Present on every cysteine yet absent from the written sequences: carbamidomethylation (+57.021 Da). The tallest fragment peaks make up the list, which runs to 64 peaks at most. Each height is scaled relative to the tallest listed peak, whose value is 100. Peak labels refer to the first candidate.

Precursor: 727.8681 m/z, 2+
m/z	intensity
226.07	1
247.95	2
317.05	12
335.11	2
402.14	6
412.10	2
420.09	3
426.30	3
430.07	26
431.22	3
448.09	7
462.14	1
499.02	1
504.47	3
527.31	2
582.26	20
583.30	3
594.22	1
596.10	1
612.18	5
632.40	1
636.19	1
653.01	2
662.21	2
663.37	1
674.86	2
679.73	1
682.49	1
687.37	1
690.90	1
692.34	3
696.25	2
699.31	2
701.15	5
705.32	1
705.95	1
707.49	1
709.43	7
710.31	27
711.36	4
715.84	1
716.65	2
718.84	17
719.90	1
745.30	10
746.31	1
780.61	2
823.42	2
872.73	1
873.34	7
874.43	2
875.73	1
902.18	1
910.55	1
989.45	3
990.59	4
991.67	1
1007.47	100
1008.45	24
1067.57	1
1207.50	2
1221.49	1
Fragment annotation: 317.05 b3-H2O | 335.11 b3 | 420.09 a4 | 430.07 b4-H2O | 431.22 b4-H2O isotope | 448.09 b4 | 504.47 y10++ | 582.26 y6 | 583.30 y6 isotope | 692.34 y7-H2O | 710.31 y7 | 711.36 y7 isotope | 718.84 prec-H2O++ | 745.30 b7 | 746.31 b7 isotope | 873.34 b8 | 874.43 b8 isotope | 989.45 y10-H2O | 990.59 y10-NH3 | 991.67 y10-NH3 isotope | 1007.47 y10 | 1008.45 y10 isotope
Putative IDs: {"SCSIPSIKPPPGTN": 0.99}
Formula: C62H103N17O21S
Monoisotopic mass: 1453.7235 Da
Matched intensity: 79%
Bond coverage: 4 of 13
Observed mass: 1453.722 Da
Order taken from the database: S1-S3, P5-I7, P9-N14

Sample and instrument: Species listed for the study: Mus musculus and Rattus norvegicus. Recorded for this sample: material: brain plasma membrane-enriched fraction; extract: solubilised in ComplexioLyte CL-91. Digestion of the proteins employed trypsin. Which fragmentation method? CID. Fragment masses are of low resolution, good to about 0.5 m/z.